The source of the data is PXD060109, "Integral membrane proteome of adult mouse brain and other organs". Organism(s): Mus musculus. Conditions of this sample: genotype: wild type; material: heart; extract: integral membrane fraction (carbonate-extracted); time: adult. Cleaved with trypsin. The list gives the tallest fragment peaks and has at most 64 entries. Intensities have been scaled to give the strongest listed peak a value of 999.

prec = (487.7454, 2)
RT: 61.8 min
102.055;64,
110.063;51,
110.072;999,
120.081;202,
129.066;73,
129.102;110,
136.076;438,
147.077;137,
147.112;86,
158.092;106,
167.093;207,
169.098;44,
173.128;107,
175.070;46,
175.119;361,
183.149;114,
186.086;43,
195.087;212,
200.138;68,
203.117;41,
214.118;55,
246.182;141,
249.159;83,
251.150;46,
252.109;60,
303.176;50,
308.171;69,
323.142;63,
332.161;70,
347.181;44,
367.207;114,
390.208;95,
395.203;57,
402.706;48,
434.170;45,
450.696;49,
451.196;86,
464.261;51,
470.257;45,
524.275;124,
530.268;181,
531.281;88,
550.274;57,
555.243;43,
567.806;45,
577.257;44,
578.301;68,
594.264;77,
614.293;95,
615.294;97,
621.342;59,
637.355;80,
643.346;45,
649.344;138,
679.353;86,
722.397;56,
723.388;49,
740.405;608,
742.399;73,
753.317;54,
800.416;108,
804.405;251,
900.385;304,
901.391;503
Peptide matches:
* SSYIYDVK, probability 0.99
Modifications: none
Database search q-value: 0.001
Protein: Trans-2,3-enoyl-CoA reductase-like (Tecrl, Q8BFZ1)
Position in protein: 163-170
Organism: Mus musculus
Assignments:
Imm-Y: 136.076
y2: 246.182
a2: 147.077
y4: 524.275
y1-H2O: 129.102
y6: 800.416
y1: 147.112
y5: 637.355
b2: 175.070
Probable co-eluting peptide: VNIHGGAVSLGHPIGM(+15.99)SGAR (4+, m/z 487.26): y1 175.119, b2 214.118, y3 303.176, y4 390.208, b4 464.261, b6 578.301, y6 594.264, b7 649.344, y8 804.405